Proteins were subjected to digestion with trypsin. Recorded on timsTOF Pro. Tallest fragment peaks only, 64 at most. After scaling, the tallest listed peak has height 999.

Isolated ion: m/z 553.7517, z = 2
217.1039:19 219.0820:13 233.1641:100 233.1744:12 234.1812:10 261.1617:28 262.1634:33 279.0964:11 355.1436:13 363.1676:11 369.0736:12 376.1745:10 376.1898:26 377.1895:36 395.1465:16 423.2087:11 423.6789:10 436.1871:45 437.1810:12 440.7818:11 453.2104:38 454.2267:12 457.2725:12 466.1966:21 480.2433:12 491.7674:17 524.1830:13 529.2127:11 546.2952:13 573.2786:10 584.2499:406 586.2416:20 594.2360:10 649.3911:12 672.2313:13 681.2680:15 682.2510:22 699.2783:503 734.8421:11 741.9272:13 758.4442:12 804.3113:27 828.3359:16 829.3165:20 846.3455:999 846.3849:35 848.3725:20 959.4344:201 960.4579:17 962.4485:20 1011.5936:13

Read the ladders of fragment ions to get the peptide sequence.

Converting the precursor at m/z 553.7517 (2+) to neutral mass gives 1105.489 Da.

y-ion ladder, read starting at the C-terminus, from H2O plus a proton (19.018):
y? 453.2104: +434.1926 = a stretch that the mass alone does not identify
y? 584.2499: +131.0395 = M
y? 699.2783: +115.0284 = D
y? 846.3455: +147.0672 = F
y? 959.4344: +113.0889 = L/I
What remains between the final y ion and the whole peptide (MH+)? 147.06 = F

That gives FLFDM(434.1926 Da); these steps do not settle the rest. Any L could be I.

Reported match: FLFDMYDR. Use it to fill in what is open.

Gap 434.1926 -> YDR (434.191)
The whole peptide comes to 1105.490 Da, against 1105.489 measured.

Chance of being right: 0.99
Assigned peaks:
- 453.2104: y(3)
- 584.2499: y(4)
- 699.2783: y(5)
- 846.3455: y(6)
- 423.6789: y(6)(2+)
- 959.4344: y(7)
- 261.1617: b(2)
- 436.1871: y(3)-NH3
- 681.2680: y(5)-H2O
- 682.2510: y(5)-NH3
- 828.3359: y(6)-H2O
- 829.3165: y(6)-NH3
- 233.1641: a(2)
- 279.0964: int YD
- 376.1898: int LFD